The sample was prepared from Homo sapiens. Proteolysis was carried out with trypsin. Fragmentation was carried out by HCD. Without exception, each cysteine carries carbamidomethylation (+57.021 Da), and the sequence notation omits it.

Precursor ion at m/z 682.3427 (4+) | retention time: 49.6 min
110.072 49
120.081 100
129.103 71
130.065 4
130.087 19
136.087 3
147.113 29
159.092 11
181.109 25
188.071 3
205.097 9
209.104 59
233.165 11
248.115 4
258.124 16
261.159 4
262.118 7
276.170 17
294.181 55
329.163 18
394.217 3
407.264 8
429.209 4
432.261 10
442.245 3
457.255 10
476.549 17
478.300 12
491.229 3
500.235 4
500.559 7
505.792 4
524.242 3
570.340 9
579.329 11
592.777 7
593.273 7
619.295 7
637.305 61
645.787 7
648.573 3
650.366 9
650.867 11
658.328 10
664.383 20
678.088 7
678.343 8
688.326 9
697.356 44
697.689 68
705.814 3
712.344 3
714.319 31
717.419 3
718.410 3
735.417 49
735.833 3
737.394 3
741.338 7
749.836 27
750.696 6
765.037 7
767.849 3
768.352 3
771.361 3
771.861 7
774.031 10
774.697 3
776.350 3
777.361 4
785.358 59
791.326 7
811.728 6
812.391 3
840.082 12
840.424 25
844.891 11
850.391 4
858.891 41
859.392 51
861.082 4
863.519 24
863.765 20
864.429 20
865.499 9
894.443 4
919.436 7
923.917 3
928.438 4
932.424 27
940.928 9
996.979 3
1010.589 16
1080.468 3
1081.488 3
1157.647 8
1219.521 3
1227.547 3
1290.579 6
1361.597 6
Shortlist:
1. HAGKQDFREDQDAAFFKAWAIFK (prob. 99%)
PTMs: none
Formula: C127H180N34O34
Mass error: +0.6 ppm
Explained intensity: 84%
Organism: Homo sapiens
Neutral mass: 2725.342 Da
Stretches of unproven order: G3-K4, Q5-D6, F7-D10, Q11-D12
Peak identities:
H immonium: 110.072
F immonium: 120.081
y1-H2O: 129.103
y1-NH3: 130.087
y1: 147.113
W immonium: 159.092
a2: 181.109
b2: 209.104
internal-IF-CO: 233.165
b3-H2O: 248.115
internal-AW: 258.124
internal-IF: 261.159
y2-H2O: 276.170
y2: 294.181
internal-AWA: 329.163
b4: 394.217
y3: 407.264
internal-GKQD: 429.209
y7²⁺: 432.261
internal-AWAI: 442.245
internal-KAWA: 457.255
b12³⁺: 476.549
y4: 478.300
b13³⁺: 500.235
y8²⁺: 505.792
y9²⁺: 579.329
b10²⁺: 592.777
b10²⁺ 13C: 593.273
b6-H2O: 619.295
b6: 637.305
y11²⁺: 650.366
y11²⁺ 13C: 650.867
y5: 664.383
prec-NH3⁴⁺: 678.088
prec-NH3⁴⁺ 13C: 678.343
b18³⁺: 688.326
y17³⁺: 697.356
y17³⁺ 13C: 697.689
b12-NH3²⁺: 705.814
b12²⁺: 714.319
y6: 735.417
b13²⁺: 749.836
b20³⁺: 774.031
b14-H2O²⁺: 776.350
b14²⁺: 785.358
b21³⁺: 811.728
y21³⁺: 840.082
y21³⁺ 13C: 840.424
b15²⁺: 858.891
b15²⁺ 13C: 859.392
y7: 863.519
y22³⁺: 863.765
b16-NH3²⁺: 923.917
b16²⁺: 932.424
y8: 1010.589
y9: 1157.647